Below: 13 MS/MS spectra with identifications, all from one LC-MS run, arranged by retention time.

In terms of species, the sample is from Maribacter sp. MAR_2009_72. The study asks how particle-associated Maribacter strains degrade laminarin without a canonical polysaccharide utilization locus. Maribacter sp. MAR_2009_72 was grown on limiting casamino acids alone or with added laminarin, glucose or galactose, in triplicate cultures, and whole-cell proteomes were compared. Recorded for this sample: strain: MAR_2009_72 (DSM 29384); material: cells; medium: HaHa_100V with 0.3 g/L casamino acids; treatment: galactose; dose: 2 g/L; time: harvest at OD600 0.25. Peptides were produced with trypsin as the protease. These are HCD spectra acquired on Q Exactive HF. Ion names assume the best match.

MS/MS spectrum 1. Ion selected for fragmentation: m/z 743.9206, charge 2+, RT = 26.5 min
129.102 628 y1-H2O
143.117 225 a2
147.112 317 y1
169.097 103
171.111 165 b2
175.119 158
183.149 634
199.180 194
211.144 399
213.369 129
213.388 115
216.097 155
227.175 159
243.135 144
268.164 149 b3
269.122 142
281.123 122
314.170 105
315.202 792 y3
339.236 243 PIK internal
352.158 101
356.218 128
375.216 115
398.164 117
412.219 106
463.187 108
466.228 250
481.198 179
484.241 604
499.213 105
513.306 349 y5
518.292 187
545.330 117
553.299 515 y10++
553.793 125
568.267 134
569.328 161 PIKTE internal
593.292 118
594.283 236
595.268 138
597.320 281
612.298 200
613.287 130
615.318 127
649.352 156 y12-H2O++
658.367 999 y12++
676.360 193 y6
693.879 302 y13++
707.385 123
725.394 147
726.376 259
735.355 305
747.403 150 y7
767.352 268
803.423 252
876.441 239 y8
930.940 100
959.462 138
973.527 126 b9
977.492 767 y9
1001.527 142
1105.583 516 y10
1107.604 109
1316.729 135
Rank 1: VAPIKTEAYPTPAK selected as M+1
P(correct): 99%

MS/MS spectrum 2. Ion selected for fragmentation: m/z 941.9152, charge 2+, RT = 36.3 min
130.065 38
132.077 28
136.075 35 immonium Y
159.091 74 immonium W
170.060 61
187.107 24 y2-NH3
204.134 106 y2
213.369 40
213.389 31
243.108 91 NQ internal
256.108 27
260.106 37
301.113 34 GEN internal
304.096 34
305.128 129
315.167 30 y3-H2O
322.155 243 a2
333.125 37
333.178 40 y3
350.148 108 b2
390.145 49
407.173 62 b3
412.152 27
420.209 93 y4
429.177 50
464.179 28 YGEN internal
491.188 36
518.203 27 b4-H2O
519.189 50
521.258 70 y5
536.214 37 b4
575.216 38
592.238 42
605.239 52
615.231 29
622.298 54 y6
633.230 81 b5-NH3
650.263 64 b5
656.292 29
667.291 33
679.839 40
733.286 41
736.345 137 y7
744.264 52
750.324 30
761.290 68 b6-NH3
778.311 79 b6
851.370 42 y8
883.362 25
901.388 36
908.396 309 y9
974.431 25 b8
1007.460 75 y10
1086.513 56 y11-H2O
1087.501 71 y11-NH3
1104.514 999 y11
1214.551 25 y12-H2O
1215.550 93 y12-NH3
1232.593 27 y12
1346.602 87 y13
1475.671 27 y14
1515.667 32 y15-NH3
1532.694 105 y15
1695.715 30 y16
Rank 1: WYGENQPVGDNTTSEGK selected as M+1
P(correct): 99%

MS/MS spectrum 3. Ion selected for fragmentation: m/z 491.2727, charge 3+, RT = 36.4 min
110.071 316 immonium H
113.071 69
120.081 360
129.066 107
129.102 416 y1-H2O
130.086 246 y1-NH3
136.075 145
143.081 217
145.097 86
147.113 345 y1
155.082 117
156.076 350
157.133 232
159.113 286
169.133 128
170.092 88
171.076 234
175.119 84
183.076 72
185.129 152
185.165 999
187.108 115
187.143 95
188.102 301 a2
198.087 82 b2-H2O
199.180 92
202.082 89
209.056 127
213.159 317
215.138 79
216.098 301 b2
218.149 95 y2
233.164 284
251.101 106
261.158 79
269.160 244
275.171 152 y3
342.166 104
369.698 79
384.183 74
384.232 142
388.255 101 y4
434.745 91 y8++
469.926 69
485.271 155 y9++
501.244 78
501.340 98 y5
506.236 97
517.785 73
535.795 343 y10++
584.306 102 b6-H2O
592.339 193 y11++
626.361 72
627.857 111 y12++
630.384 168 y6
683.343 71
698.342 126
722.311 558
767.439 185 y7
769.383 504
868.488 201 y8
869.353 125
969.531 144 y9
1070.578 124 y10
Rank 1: NTALTTTHELLGAK selected as M+2
P(correct): 99%

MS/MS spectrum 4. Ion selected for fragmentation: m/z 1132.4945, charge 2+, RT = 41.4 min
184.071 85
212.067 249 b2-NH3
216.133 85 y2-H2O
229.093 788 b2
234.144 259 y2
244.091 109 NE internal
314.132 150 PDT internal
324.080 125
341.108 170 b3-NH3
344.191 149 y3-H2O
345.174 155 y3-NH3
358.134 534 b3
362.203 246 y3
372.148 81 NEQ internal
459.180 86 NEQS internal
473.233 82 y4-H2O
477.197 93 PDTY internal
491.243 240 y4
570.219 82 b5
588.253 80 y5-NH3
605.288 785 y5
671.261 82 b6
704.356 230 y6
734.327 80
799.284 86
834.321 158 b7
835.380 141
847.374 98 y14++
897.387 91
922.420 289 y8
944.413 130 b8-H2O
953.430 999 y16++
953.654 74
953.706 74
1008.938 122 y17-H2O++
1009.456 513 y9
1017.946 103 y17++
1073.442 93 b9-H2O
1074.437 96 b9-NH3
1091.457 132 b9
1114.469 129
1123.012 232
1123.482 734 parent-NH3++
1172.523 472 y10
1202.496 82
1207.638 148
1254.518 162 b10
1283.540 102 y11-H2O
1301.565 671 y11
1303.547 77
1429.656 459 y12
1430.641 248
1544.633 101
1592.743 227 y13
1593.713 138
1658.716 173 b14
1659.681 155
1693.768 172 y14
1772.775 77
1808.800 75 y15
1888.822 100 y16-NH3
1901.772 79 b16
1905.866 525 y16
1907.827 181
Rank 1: NNEPDTYKEYSSMVNEQSK selected as M+1
P(correct): 99%

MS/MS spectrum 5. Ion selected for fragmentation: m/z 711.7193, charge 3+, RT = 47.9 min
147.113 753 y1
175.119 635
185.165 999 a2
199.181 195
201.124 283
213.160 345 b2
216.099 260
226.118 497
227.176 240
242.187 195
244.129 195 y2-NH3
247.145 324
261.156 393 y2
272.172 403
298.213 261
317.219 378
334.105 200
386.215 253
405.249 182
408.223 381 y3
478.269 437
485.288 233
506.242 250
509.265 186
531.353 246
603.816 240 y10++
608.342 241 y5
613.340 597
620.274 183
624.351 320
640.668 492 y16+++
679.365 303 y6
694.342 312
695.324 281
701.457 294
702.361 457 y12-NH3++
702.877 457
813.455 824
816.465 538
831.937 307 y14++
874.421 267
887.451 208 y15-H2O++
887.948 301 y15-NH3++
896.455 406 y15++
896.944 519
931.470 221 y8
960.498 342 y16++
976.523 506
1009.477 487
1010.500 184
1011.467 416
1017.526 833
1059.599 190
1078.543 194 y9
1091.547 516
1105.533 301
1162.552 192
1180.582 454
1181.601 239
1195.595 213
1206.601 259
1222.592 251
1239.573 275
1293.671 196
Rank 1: IVKEEIVDKFDHATVFNK selected as M+1
P(correct): 99%

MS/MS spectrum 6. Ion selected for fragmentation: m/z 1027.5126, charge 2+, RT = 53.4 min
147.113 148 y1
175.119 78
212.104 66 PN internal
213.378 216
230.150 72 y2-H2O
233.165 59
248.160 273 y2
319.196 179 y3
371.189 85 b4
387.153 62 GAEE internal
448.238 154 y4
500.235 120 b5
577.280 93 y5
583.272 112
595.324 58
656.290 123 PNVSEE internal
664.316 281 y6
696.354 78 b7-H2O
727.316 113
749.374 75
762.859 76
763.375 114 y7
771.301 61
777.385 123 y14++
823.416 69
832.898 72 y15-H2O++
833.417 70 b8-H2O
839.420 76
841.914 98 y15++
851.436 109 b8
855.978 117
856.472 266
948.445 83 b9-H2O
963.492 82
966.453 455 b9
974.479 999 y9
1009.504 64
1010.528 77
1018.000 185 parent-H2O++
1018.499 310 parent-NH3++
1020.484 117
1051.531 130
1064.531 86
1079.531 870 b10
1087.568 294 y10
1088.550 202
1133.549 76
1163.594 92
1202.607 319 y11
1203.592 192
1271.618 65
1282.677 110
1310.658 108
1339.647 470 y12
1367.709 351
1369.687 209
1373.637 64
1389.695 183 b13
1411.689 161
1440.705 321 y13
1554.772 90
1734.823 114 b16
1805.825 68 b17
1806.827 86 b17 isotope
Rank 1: LGAEELTHDIPNVSEEATK selected as M+1
P(correct): 99%

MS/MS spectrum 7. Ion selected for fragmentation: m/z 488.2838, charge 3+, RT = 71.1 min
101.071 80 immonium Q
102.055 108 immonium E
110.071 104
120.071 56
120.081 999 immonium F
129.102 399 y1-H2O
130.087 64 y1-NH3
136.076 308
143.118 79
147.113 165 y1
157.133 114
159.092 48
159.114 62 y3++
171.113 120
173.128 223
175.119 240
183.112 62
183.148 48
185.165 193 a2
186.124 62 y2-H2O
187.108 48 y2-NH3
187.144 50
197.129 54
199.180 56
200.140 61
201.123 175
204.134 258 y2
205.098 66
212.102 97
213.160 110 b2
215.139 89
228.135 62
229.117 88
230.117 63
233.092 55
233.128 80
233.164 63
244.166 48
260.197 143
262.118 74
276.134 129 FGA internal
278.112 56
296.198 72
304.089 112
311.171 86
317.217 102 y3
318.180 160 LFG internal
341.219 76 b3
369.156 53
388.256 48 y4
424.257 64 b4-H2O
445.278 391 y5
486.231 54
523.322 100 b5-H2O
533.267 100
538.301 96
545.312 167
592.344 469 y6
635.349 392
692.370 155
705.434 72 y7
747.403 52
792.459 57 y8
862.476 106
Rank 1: IVQTVESLFGALGK selected as M+1
P(correct): 99%

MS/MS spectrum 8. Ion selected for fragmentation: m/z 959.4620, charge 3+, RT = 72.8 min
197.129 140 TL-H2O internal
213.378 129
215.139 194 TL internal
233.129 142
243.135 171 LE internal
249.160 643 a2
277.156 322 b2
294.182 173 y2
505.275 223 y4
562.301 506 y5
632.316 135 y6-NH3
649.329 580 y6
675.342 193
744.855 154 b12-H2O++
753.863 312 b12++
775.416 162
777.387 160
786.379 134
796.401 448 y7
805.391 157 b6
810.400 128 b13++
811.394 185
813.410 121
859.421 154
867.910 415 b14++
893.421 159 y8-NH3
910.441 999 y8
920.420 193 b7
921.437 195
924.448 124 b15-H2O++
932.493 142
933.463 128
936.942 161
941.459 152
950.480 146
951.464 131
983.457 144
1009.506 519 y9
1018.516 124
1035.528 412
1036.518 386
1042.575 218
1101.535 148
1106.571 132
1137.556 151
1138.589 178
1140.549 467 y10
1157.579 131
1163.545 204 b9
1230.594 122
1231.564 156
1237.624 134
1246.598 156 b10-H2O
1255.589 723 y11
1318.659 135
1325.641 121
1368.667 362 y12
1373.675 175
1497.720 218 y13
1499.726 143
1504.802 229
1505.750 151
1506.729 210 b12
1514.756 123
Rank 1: YLYDHIDKDTLEIDMVNFSGPNFK selected as M+2
P(correct): 99%

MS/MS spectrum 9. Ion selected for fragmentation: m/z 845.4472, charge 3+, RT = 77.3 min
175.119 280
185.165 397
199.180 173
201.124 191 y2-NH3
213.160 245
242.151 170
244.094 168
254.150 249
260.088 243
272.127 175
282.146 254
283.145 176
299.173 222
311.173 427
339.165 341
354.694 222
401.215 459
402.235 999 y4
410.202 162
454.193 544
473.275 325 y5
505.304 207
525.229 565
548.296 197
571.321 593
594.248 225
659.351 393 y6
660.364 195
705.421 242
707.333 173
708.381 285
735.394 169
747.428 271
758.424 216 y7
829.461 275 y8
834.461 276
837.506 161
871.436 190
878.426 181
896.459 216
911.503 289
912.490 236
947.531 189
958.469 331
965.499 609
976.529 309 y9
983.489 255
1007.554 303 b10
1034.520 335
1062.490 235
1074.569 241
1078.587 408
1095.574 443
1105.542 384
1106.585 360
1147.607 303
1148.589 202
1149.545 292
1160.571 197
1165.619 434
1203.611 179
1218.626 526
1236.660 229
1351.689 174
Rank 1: LGSHLLTLDGVEGTYFAVWAPSAK selected as M+2
P(correct): 90%

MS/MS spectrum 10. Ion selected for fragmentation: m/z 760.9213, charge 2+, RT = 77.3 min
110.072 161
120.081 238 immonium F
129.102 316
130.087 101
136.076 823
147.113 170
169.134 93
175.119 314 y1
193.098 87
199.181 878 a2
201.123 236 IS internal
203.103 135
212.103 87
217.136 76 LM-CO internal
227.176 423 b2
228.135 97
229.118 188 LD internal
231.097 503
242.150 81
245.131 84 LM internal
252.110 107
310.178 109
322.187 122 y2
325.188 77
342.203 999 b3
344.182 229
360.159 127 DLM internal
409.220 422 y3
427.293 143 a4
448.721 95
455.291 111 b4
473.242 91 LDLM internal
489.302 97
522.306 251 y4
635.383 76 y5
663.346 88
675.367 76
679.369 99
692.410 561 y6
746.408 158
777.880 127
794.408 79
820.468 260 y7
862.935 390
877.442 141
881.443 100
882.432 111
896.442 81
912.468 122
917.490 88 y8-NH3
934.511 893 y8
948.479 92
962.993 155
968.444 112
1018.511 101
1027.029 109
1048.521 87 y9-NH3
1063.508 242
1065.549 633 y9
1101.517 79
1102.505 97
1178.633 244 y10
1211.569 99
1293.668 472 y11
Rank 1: LLDLMNQGLISFR selected as M+1
P(correct): 99%

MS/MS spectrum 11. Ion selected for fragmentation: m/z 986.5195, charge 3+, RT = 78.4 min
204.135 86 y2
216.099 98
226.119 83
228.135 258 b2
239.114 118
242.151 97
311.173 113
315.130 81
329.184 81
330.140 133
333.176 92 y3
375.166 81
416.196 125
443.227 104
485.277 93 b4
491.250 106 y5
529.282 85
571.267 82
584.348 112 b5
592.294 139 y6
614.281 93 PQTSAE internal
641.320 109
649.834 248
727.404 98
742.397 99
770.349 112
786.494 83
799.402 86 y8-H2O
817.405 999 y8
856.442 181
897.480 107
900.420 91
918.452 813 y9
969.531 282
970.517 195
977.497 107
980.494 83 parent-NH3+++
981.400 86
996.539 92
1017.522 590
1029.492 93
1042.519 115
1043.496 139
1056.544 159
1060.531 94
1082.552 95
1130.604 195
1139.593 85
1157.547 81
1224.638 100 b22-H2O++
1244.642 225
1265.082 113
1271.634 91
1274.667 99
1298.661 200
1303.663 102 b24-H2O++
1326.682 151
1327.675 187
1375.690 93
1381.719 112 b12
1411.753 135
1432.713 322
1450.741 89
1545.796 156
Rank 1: NLKEVEEIANQIIGM(+15.99)NLITPQTSAEGK selected as M+1
P(correct): 85%

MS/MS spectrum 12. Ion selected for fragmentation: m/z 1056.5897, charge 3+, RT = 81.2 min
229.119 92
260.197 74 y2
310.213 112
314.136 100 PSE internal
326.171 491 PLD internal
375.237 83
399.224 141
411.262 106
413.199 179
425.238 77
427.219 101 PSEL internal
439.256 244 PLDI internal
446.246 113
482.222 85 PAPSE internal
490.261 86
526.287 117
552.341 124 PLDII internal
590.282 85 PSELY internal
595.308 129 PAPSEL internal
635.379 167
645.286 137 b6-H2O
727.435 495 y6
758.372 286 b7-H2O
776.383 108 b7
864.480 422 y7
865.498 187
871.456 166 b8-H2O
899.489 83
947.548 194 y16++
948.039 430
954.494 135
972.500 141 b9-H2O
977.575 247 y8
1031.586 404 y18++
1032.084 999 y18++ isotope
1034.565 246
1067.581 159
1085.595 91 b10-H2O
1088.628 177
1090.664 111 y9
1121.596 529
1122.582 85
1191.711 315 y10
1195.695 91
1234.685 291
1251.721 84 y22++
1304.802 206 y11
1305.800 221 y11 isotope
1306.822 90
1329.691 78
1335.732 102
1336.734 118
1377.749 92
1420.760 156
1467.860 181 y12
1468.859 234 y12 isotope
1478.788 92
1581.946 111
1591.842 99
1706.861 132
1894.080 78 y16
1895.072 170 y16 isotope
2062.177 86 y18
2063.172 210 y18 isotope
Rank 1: SYSPLDIITIPAPSELYITIIHPQIEIK selected as M+3
P(correct): 90%

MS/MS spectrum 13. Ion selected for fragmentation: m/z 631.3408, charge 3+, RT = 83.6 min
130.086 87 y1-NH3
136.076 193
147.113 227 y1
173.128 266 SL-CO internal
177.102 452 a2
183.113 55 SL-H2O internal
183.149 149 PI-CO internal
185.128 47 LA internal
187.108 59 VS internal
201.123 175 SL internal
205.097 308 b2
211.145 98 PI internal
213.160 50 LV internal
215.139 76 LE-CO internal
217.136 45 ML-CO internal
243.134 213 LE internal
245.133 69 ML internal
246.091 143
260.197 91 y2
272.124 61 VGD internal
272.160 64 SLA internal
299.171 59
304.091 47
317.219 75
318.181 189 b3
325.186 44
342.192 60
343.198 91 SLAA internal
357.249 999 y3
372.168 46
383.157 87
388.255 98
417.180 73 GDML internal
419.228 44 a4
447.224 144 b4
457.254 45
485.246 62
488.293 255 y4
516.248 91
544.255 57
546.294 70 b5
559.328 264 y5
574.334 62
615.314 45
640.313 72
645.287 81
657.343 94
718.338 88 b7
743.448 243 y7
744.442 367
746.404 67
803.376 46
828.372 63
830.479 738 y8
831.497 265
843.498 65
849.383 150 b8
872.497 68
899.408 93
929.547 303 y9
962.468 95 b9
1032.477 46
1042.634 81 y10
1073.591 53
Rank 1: GFLEVGDMLVSLAAMPIK selected as M+1
P(correct): 99%